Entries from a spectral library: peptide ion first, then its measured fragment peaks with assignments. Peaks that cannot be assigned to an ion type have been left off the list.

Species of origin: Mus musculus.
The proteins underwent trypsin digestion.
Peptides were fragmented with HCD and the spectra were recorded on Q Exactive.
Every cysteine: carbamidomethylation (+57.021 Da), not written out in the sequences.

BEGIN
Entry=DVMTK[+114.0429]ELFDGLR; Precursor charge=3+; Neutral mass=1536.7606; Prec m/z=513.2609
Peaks
120.081 → 262 "Imm-F"
158.092 → 17 "y1-NH3"
175.119 → 102 "y1"
187.107 → 999 "a2"
205.100 → 48 "internal MT-CO"
215.084 → 10 "internal MT-H2O"
215.102 → 227 "b2"
233.095 → 38 "internal MT"
304.164 → 15 "y5^2"
344.191 → 44 "internal TK[+114.0429]"
345.224 → 361 "y3"
346.143 → 19 "b3"
354.178 → 28 "internal K[+114.0429]E-H2O"
372.187 → 45 "internal K[+114.0429]E"
443.226 → 20 "y4-NH3"
457.223 → 38 "b7-H2O^2"
460.251 → 240 "y4"
473.234 → 49 "internal TK[+114.0429]E"
475.233 → 34 "internal MTK[+114.0429]"
485.271 → 36 "internal K[+114.0429]EL"
546.295 → 96 "y8^2"
586.318 → 17 "internal TK[+114.0429]EL"
587.814 → 22 "y9-H2O^2"
596.819 → 84 "y9^2"
604.273 → 37 "internal MTK[+114.0429]E"
607.319 → 333 "y5"
653.332 → 44 "y10-H2O^2"
662.339 → 37 "y10^2"
720.403 → 195 "y6"
818.364 → 16 "b6"
831.436 → 31 "y7-H2O"
849.445 → 266 "y7"
1091.586 → 60 "y8"
1192.625 → 21 "y9"
END
Confidence: confident, 99%

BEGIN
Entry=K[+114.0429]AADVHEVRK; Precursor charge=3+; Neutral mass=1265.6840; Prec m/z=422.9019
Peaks
101.108 → 27 "Imm-K"
110.072 → 493 "Imm-H"
129.102 → 256 "y1-H2O"
147.113 → 71 "y1"
237.135 → 130 "internal VH"
257.161 → 63 "y4-H2O^2"
258.109 → 84 "internal AAD"
326.182 → 47 "y5-NH3^2"
334.695 → 676 "y5^2"
342.189 → 58 "y9^3"
384.230 → 999 "y6^2"
402.283 → 216 "y3"
441.744 → 112 "y7^2"
468.256 → 47 "y8-H2O^2"
477.262 → 589 "y8^2"
500.247 → 117 "b4"
503.775 → 68 "y9-H2O^2"
504.271 → 63 "y9-NH3^2"
512.781 → 876 "y9^2"
514.293 → 48 "y4-NH3"
531.325 → 543 "y4"
599.314 → 45 "b5"
668.384 → 210 "y5"
767.449 → 59 "y6"
882.475 → 65 "y7"
953.511 → 62 "y8"
1024.548 → 53 "y9"
END
Confidence: confident, 99%

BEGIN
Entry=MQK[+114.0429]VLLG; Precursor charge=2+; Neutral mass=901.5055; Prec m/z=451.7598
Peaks
72.081 → 125 "Imm-V"
76.040 → 18 "y1"
86.097 → 999 "Imm-L/I"
101.071 → 10 "Imm-Q"
104.053 → 256 "Imm-M"
171.113 → 12 "y2-H2O"
185.165 → 14 "internal VL-CO"
189.123 → 253 "y2"
199.180 → 43 "internal LL-CO"
213.159 → 37 "internal VL"
227.175 → 45 "internal LL"
243.080 → 33 "b2-NH3"
260.106 → 91 "b2"
342.213 → 61 "internal K[+114.0429]V"
357.701 → 34 "b5^2"
455.296 → 146 "internal K[+114.0429]VL"
470.271 → 10 "internal QK[+114.0429]V"
502.241 → 54 "b3"
568.383 → 12 "internal K[+114.0429]VLL"
573.315 → 11 "a4"
601.311 → 64 "b4"
643.412 → 14 "y5"
686.396 → 13 "a5"
714.393 → 132 "b5"
END
Confidence: confident, 99%